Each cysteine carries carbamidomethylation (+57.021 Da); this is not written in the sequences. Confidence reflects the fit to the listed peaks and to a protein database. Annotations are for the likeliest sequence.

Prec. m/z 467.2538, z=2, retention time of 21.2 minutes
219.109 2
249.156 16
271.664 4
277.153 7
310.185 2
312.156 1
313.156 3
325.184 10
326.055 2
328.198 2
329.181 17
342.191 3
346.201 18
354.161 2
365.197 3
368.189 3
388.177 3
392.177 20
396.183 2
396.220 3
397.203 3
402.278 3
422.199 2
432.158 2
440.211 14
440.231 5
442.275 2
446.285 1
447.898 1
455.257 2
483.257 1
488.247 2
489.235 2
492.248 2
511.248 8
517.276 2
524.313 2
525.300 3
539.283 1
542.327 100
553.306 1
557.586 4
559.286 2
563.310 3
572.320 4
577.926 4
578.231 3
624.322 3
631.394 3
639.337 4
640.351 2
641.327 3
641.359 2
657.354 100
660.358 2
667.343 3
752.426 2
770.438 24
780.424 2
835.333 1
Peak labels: 542.327 (y5) | 271.664 (y5++) | 657.354 (y6) | 329.181 (y6++) | 770.438 (y7) | 277.153 (b2) | 392.177 (b3) | 489.235 (b4) | 328.198 (y3-H2O) | 525.300 (y5-NH3) | 639.337 (y6-H2O) | 752.426 (y7-H2O) | 249.156 (a2) | 312.156 (int. DPV) | 325.184 (int. PVQ) | 396.220 (int. PVQA) | 440.211 (int. DPVQ)
Peptide: YLDPVQAK
Reliability: good, 95%
PTMs: none | Explained intensity: 73% | Backbone bonds with an ion: 4 of 7 | Source protein: Major capsid protein (14, Q9B0A7) | Location: 21-28 | Organism: Mycobacterium phage | Specificity: one end was not made by the enzyme

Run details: The specimen is from Mycobacterium phage Bxb1. Conditions of this sample: material: purified phage particles; extract: SDS lysate, S-trap tryptic digest. Enzyme: trypsin. The measurements were made on timsTOF Pro 2.